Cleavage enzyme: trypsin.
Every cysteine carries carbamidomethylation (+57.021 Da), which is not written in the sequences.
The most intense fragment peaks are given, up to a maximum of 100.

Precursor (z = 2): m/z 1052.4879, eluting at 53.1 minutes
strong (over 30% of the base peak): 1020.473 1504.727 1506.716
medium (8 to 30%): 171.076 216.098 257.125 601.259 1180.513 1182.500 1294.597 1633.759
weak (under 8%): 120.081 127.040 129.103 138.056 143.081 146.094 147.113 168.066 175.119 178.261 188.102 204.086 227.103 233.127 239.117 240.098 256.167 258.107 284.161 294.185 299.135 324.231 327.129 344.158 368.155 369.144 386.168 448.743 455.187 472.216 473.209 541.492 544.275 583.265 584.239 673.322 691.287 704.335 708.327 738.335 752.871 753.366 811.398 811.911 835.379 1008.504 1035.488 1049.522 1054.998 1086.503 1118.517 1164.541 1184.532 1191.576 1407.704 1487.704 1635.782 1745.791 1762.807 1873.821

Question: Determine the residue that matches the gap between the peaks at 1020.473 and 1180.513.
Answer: The gap is 160.040, which matches cysteine (C) with carbamidomethylation, residue mass 160.031.

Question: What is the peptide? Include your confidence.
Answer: SQQQEPLLCPSYQ[Deamidated]SYFK (99%)

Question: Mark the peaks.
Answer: 120.08 imm F; 129.10 y1-H2O; 147.11 y1; 188.10 a2; 216.10 b2; 294.19 y2; 324.23 internal PLL; 327.13 b3-NH3; 344.16 b3; 368.16 internal QQE-H2O; 386.17 internal QQE; 455.19 b4-NH3; 472.22 b4; 544.28 y4; 584.24 b5-NH3; 601.26 b5; 673.32 y5; 811.40 b7; 1020.47 y8; 1164.54 b10-NH3; 1180.51 y9

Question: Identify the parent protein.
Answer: Keratin, type I cuticular Ha1 (KRT31, Q15323), residues 92 to 108; number of other genes with the same peptide: 2.

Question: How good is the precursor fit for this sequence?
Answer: Expected m/z 1052.4882; deviation -0.3 ppm.

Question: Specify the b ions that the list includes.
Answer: b2, b3, b4, b5 and b7.

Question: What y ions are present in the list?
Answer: y1, y2, y4, y5, y8 and y9.